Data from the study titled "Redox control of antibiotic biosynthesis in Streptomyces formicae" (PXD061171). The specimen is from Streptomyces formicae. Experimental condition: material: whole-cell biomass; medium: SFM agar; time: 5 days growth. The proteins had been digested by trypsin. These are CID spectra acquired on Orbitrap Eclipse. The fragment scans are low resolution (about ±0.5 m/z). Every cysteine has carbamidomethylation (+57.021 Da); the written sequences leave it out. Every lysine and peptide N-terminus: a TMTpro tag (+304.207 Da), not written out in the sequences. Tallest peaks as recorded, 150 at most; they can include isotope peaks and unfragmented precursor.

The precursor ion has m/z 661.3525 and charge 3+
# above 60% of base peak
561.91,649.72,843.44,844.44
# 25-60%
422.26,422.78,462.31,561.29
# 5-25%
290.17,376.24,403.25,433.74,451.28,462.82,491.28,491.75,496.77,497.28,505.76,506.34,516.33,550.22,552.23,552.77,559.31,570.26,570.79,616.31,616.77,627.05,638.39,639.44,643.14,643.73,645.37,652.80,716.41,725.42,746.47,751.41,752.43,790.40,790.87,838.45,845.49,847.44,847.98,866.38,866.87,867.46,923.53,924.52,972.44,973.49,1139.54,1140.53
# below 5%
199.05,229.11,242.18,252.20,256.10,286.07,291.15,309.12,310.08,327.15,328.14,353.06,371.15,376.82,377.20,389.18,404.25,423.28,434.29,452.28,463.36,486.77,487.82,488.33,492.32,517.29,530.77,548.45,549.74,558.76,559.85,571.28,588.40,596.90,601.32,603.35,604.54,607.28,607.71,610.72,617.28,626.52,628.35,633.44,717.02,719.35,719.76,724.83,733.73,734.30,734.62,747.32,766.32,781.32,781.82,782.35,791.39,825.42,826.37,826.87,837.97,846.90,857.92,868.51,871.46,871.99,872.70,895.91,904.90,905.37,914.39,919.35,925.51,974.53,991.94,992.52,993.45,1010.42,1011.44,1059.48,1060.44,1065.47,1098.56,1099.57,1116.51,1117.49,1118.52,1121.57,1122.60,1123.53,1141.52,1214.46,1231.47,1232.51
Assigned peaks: 290.17: y2 | 376.24: b4++ | 403.25: y3 | 404.25: y3 isotope | 422.26: y7++ | 462.31: b6++ | 486.77: y8++ | 491.28: b2 | 496.77: b7-H2O++ | 505.76: b7++ | 516.33: y4 | 517.29: y4 isotope | 558.76: y10++ | 561.29: b8-H2O++ | 570.26: b8++ | 616.31: y11++ | 628.35: y5-NH3 | 638.39: b3 | 645.37: y5 | 751.41: b4 | 752.43: b4 isotope | 790.87: b12++ | 843.44: y7 | 847.44: b13++ | 866.38: b5 | 923.53: b6 | 924.52: b6 isotope | 972.44: y8 | 992.52: b7-H2O | 993.45: b7-H2O isotope | 1059.48: y9 | 1060.44: y9 isotope | 1116.51: y10 | 1121.57: b8-H2O | 1122.60: b8-H2O isotope | 1139.54: b8 | 1140.53: b8 isotope
Interpretation: SVFLDGSEPTELLDR
Match confidence: very high
Mods: only the fixed ones; Chemical formula: C81[13C]7H141N19[15N]2O30; Mass error: +1.4 ppm; Cleavages seen: 11 of 14; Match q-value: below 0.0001; Source protein: Uncharacterized protein (KY5_6434c, A0A291QIN8); Residues: 258-272; Protein's organism: Streptomyces formicae; Observed mass: 1981.036 Da